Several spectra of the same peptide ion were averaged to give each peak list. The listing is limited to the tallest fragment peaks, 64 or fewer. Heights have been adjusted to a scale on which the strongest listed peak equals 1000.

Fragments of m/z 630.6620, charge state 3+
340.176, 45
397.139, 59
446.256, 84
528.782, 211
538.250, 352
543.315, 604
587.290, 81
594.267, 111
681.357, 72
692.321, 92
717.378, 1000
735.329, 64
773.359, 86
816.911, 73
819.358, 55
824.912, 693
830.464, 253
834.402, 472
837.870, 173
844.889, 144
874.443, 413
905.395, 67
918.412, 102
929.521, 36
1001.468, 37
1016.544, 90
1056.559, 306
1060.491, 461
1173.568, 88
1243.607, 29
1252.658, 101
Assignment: AAVSGDHPVPEISSPTAVR
Assignment confidence: high, 99%
Matched intensity: 78% | Bond coverage: 10 of 18
Ion assignments: 340.176 [int PEI] | 397.139 [int SGDH] | 446.256 [y4] | 528.782 [y10^2+] | 543.315 [y5] | 587.290 [b12^2+] | 717.378 [y7] | 735.329 [b8] | 773.359 [b16^2+] | 824.912 [y16^2+] | 830.464 [y8] | 834.402 [b9] | 874.443 [y17^2+] | 1056.559 [y10] | 1060.491 [b11] | 1173.568 [b12] | 1252.658 [y12]

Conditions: Species: Zea mays. Precursors were fragmented using CID.